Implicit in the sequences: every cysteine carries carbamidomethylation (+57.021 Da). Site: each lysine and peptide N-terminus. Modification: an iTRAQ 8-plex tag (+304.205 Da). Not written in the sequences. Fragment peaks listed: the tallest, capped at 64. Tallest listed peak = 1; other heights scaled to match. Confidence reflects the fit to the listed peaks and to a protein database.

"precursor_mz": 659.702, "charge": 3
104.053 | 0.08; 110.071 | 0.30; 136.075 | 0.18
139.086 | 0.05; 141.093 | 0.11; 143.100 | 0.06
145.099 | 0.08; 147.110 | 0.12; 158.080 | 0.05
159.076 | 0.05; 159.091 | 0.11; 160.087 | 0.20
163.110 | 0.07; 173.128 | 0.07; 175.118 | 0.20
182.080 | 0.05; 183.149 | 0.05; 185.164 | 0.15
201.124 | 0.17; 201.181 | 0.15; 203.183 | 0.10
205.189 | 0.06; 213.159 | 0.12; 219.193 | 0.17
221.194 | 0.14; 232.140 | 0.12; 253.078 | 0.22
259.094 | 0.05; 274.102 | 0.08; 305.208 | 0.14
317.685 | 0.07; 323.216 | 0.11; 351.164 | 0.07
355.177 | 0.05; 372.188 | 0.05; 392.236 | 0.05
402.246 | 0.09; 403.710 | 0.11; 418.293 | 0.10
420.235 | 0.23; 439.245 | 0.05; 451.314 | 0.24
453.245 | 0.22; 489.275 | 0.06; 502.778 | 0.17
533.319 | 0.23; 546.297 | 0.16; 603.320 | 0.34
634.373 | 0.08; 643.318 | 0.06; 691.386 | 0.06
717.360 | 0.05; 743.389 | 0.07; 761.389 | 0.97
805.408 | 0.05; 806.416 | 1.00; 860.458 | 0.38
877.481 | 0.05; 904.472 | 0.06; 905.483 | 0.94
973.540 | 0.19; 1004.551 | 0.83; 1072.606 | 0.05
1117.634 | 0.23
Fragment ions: {"y1 +R": 175.118, "y2 +G": 232.140, "y4 +GI": 402.246, "y5 +S": 489.275, "y6 +G": 546.297, "y7 +G": 603.320, "y9 +TG": 761.389, "y10 +V": 860.458, "y11 +L": 973.540, "y12 +V": 1072.606, "b1 +D": 420.235, "b2 +I": 533.319, "b3 +T": 634.373, "b4 +G": 691.386, "b5 +D": 806.416, "b6 +V": 905.483, "b7 +V": 1004.551, "b8 +L": 1117.634, "y8-NH3": 643.318, "y9-H2O 2+": 372.188, "int. TG": 159.076, "int. VT-CO": 173.128, "int. VL-CO": 185.164, "int. VT": 201.124, "int. VL": 213.159, "int. TGD": 274.102}
Best candidate: DITGDVVLVTGGGSGIGR
Certainty: 0.99
Other contenders: nothing close
Chemical formula: C77[13C]7H145N24[15N]O29
Calculated monoisotopic mass: 1976.0845 Da
Protein match: Putative epidermal retinol dehydrogenase 2-like isoform X1 (C7M84_014524, A0A423ST77)
Protein positions: 159-176
Protein's organism: Penaeus vannamei
Stretches of unproven order: T10-G11, G15-I16

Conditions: Derived from Penaeus vannamei. Sample conditions: material: hepatopancreas; treatment: white spot syndrome virus infection; time: 12 h post infection. The proteins were cleaved with trypsin. Acquired on Q Exactive HF.